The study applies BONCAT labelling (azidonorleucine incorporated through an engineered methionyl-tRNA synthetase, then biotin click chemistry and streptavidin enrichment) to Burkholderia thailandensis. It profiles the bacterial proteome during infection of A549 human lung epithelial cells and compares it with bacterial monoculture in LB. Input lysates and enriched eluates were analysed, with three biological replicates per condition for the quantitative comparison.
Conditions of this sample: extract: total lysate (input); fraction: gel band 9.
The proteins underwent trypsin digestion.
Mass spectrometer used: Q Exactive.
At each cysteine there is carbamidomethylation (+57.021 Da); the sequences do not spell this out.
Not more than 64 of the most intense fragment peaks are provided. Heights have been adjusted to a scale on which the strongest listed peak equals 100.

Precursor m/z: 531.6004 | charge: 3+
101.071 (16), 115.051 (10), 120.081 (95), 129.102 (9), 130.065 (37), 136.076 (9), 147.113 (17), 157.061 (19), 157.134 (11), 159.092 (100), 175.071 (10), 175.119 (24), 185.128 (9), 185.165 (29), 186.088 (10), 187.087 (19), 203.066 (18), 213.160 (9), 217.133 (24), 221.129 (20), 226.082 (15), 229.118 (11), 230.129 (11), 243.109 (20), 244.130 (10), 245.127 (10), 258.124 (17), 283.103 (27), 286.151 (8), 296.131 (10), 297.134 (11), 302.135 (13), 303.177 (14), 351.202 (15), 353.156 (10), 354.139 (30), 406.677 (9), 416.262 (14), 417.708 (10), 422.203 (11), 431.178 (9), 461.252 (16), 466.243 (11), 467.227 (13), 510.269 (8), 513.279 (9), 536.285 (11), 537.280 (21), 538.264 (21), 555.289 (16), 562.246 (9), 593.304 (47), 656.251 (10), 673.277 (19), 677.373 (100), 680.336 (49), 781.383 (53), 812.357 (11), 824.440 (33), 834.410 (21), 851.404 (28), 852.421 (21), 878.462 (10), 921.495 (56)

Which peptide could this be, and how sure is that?
QGNALAWATSGGQGFK (0.99)

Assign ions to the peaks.
101.071: a1+
115.051: int. GG
120.081: Imm-F
129.102: y1-H2O+
147.113: y1+
157.134: int. AL-CO
159.092: Imm-W
185.128: int. AL
186.088: b2+
230.129: int. AW-CO
243.109: int. GNA
258.124: int. AW
283.103: b3-NH3+
351.202: y3+
353.156: b4-H2O+
354.139: b4-NH3+
417.708: y9-H2O++
461.252: y4-H2O+
466.243: b5-H2O+
467.227: b5-NH3+
536.285: y5+
537.280: b6-H2O+
538.264: b6-NH3+
555.289: b6+
593.304: y6+
680.336: y7+
781.383: y8+
834.410: y9-H2O+
852.421: y9+